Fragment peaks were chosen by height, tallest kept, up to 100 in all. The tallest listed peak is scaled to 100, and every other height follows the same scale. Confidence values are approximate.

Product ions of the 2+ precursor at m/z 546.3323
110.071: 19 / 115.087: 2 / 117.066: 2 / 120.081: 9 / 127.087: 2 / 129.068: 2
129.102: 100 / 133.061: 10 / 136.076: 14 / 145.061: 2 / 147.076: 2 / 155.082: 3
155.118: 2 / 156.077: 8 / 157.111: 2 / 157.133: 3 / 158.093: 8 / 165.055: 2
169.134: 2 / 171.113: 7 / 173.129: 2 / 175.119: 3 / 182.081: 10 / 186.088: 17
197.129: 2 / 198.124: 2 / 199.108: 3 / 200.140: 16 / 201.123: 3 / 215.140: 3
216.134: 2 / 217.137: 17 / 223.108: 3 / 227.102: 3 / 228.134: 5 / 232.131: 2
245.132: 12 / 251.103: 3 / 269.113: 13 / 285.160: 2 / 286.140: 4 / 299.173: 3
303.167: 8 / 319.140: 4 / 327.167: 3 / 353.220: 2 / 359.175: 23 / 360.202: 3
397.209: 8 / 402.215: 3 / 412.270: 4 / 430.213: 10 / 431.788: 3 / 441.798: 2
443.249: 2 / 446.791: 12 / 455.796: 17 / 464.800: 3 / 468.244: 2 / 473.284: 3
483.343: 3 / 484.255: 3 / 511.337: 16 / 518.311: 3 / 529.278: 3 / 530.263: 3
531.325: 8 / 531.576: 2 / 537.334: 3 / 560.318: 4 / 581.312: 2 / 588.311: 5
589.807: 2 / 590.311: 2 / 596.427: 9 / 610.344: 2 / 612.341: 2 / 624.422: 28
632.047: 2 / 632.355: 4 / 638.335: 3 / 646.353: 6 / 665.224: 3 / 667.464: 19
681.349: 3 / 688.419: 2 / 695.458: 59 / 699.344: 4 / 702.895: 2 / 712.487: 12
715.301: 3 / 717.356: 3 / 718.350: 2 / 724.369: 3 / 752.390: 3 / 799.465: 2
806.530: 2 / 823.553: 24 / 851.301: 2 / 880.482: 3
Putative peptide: RGVVVLAKSY (secure)
PTMs: none | Elemental formula: C50H86N14O13 | Calculated mass: 1090.6499 Da | Matched intensity: 35% | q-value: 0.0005 | Measured neutral mass: 1090.650 Da
Matched peaks: 182.08 y1+, 269.11 y2+, 397.21 y3+, 468.24 y4+, 412.27 b4+, 511.34 b5+, 624.42 b6+, 695.46 b7+, 823.55 b8+, 455.80 b9++, 251.10 y2-H2O+, 806.53 b8-NH3+, 446.79 b9-H2O++, 483.34 a5+, 596.43 a6+, 667.46 a7+, 537.33 precursor-H2O++, 136.08 immonium Y

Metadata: The study's record names Escherichia coli and Homo sapiens. Sample details: strain: A549; material: cells. The workflow contained no protease digestion step. Fragmentation was carried out by HCD, with Orbitrap Exploris 480 as the instrument.